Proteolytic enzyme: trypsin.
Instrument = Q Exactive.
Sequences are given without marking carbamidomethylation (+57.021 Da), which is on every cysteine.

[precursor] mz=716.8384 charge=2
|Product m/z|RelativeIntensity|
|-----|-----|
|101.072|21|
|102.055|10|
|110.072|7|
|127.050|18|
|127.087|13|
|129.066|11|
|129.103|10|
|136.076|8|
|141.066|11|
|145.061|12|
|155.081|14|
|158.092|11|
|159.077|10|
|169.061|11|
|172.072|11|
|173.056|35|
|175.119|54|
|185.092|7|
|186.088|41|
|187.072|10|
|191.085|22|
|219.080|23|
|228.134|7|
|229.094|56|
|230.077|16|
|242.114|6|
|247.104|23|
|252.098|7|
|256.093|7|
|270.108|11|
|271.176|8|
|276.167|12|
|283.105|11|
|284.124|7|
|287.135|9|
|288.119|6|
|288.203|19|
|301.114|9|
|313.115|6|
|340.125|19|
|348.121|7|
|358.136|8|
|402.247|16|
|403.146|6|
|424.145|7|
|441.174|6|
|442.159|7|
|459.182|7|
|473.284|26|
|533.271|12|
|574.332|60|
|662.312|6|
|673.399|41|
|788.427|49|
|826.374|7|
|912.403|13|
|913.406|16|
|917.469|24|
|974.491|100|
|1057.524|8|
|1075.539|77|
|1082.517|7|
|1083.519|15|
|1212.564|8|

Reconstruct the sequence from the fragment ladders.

With m/z 716.8384 and charge 2+, the precursor has a neutral mass of 1431.662 Da.

Starting from water plus a proton (19.018), the y series reads from the C-terminus:
y1 175.119: +156.101 = R
y2 288.203: +113.084 = L/I
y3 402.247: +114.044 = N
y4 473.284: +71.037 = A
y5 574.332: +101.048 = T
y6 673.399: +99.067 = V
y7 788.427: +115.028 = D
y8 917.469: +129.042 = E
y9 974.491: +57.022 = G
y10 1075.539: +101.048 = T
Between the last y ion and the whole peptide (MH+): 357.13 = an unassigned stretch

Start at 1.007 (a proton) and follow the b series from the N-terminus:
b2 173.056: +172.049 = a gap (could be D + G, in either order)
b3 230.077: +57.021 = G
b4 358.136: +128.059 = Q
b5 459.182: +101.046 = T

Result: <gap 172.049>GQTGEDVTANLR, incomplete where a mass is shown. I and L are not distinguished.

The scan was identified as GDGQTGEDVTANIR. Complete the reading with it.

- GD: calculated 172.048, observed 172.049
Whole peptide: calculated 1431.659 Da, measured 1431.662.

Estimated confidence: secure, 99%
Peak annotations: y1 (175.119); y2 (288.203); y3 (402.247); y4 (473.284); y5 (574.332); y6 (673.399); y7 (788.427); y8 (917.469); y9 (974.491); y10 (1075.539); b2 (173.056); b3 (230.077); b4 (358.136); b5 (459.182); y1-NH3 (158.092); y2-NH3 (271.176); y10-H2O (1057.524); b4-H2O (340.125); b5-H2O (441.174); b5-NH3 (442.159); a2 (145.061); internal-TG-H2O (141.066); internal-TG (159.077); internal-GE-H2O (169.061); internal-GQ (186.088); internal-GE (187.072); internal-NI (228.134); internal-TGE-H2O (270.108); internal-GQT (287.135); internal-TGE (288.119); internal-DGQ (301.114); internal-TGED (403.146); immonium Q (101.072); immonium E (102.055)
Looks chimeric with: M(+15.99)AEGLSYEGAETR [z=2] - b2 (219.080); y2 (276.167); b3 (348.121); y5 (533.271); y6 (662.312); y8 (912.403); y10 (1082.517)